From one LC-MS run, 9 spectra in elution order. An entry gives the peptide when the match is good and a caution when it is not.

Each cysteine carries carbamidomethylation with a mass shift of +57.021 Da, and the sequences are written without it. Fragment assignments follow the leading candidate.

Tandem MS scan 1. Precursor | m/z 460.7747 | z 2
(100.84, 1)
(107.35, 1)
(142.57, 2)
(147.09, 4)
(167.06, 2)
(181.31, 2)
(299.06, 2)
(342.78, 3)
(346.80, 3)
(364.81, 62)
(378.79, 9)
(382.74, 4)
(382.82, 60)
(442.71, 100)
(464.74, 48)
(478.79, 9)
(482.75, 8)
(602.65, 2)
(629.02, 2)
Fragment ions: none made
Sequence: no peptide assigned

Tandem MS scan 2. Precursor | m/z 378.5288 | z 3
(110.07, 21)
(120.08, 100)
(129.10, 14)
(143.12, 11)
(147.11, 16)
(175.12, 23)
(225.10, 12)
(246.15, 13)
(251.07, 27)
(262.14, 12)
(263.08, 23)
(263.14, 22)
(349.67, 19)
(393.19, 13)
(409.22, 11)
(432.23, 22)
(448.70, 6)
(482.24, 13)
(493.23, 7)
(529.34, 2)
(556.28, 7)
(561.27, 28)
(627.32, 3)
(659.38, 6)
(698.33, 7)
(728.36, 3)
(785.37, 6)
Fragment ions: none made
Sequence: not identified

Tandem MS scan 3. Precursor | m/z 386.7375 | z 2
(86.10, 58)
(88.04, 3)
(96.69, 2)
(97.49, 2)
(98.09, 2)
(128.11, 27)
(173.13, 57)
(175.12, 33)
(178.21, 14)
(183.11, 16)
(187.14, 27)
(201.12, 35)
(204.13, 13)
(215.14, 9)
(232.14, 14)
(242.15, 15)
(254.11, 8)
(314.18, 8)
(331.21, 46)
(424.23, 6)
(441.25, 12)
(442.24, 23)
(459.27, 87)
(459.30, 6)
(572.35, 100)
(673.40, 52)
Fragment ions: y1 +R at 175.12; y2 +G at 232.14; y3 +V at 331.21; y4 +Q at 459.27; y5 +I at 572.35; y6 +T at 673.40; b2 +VT at 201.12; y3-NH3 at 314.18; y4-H2O at 441.25; y4-NH3 at 442.24; b2-H2O at 183.11; a2 at 173.13; internal TI-CO at 187.14; internal TI at 215.14; internal IQ at 242.15; imm L/I at 86.10
Sequence: VTIQVGR
Certainty: 98%
Could also be: none
Formula: C33H61N11O10 | Theoretical neutral mass: 771.4603 Da | Precursor mass error: +0.2 ppm | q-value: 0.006 | From protein: Deazaflavin-dependent nitroreductase family protein (MSMEI_1937, I7FI08)

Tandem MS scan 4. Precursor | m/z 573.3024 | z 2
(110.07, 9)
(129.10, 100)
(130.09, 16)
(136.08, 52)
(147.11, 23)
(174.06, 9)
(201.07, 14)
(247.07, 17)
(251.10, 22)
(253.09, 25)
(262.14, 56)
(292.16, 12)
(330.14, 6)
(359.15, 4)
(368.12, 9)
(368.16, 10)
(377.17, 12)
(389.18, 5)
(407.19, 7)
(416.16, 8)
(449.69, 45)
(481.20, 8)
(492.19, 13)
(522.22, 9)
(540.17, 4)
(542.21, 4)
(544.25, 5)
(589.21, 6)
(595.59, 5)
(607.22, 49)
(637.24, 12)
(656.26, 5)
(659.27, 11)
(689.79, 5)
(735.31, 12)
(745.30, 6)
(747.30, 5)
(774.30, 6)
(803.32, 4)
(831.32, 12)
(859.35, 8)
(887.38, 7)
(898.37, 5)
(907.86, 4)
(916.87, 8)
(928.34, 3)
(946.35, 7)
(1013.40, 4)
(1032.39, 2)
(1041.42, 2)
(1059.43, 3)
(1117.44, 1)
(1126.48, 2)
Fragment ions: none made
Sequence: unassigned

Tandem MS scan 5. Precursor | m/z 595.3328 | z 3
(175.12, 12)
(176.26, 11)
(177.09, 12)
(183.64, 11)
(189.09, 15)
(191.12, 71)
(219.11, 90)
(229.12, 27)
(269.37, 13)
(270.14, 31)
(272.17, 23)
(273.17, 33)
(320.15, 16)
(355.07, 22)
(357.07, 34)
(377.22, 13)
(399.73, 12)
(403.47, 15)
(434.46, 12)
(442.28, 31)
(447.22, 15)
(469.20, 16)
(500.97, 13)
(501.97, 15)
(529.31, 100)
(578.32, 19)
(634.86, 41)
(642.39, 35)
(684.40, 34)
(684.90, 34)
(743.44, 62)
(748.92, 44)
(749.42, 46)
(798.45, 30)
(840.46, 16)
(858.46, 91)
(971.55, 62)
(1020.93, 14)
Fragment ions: y1 +R at 175.12; y10++ at 578.32; y11++ +L at 634.86; y12++ +V at 684.40; y13++ +E at 748.92; y14++ +V at 798.45; b2 +ST at 189.09; y15-NH3++ at 840.46; b3-H2O at 270.14; y12++ iso1 at 684.90; y13++ iso1 at 749.42
Sequence: STVEVLEAVPDSLLRR
Certainty: 90%
Could also be: none
Formula: C77H134N22O26 | Theoretical neutral mass: 1782.9840 Da | Precursor mass error: -4.1 ppm | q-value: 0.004 | From protein: Regulator of polyketide synthase expression (MSMEG_4324, A0R0B1)

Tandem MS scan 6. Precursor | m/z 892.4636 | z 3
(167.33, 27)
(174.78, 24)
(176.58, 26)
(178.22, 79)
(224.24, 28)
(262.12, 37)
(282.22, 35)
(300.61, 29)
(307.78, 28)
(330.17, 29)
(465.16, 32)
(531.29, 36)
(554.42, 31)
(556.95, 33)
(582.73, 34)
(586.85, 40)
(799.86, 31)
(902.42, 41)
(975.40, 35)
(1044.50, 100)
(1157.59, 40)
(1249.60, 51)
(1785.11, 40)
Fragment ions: y5 at 531.29; y9 at 902.42; y11 +AA at 1044.50; y12 +L at 1157.59
Sequence: ALHAAADSVLANVDAVLAANAADVDAAR
Certainty: 60%
Could also be: another sequence or form [40%]

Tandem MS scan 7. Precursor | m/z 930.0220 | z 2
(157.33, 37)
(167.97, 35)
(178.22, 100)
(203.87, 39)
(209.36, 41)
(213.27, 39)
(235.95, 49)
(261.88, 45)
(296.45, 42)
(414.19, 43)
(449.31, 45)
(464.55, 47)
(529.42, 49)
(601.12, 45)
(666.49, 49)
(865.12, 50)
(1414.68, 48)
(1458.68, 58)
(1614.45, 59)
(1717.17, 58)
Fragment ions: none made
Sequence: unassigned

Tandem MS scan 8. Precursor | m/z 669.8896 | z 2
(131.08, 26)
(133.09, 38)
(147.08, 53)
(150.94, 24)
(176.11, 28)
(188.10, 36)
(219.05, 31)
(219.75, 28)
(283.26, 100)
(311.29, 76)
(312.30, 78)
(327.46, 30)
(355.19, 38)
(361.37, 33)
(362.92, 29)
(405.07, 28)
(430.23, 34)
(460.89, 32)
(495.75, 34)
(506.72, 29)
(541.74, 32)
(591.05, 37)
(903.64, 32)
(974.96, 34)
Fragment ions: none made
Sequence: unidentified

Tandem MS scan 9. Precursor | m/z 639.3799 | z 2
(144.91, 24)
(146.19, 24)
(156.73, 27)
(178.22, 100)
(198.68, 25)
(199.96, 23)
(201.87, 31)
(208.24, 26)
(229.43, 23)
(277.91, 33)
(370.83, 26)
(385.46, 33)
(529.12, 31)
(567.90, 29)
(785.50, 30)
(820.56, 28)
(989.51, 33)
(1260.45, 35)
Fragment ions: none made
Sequence: unidentified

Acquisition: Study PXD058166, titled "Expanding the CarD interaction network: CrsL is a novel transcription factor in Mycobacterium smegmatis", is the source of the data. The material is from Mycolicibacterium smegmatis. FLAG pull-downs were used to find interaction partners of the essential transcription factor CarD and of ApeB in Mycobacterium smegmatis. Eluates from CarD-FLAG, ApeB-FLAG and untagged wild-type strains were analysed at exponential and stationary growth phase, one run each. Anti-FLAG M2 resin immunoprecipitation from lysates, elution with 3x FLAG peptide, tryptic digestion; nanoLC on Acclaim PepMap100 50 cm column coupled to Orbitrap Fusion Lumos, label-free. Protease: trypsin. Which instrument and fragmentation? Orbitrap Fusion Lumos and HCD.